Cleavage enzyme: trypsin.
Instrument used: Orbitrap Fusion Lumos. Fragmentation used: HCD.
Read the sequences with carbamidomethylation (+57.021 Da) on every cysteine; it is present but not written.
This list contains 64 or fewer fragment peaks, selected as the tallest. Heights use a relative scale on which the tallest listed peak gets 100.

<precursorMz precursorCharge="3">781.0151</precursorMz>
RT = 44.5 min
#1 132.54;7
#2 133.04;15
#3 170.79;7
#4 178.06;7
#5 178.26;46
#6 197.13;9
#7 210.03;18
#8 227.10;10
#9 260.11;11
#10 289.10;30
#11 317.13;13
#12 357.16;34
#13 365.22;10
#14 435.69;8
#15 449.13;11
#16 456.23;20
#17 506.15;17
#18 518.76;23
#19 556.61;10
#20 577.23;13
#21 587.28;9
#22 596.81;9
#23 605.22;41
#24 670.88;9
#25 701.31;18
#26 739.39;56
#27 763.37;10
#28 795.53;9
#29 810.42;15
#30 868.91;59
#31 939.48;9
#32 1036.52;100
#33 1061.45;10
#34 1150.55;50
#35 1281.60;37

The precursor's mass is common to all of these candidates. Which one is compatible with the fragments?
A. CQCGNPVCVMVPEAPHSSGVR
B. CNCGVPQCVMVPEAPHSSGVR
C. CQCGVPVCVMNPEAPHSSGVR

Answer: C

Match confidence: 0.99
What each peak is: 133.04 is a1, 197.13 is int(VP), 227.10 is int(PE), 260.11 is int(VC), 289.10 is b2, 317.13 is int(CGV), 357.16 is int(PVC), 449.13 is b3, 456.23 is int(VPVC), 506.15 is b4, 518.76 is y10++, 605.22 is b5, 701.31 is int(PVCVMN), 739.39 is y7, 810.42 is y8, 868.91 is y16++, 939.48 is y9, 1036.52 is y10, 1150.55 is y11, 1281.60 is y12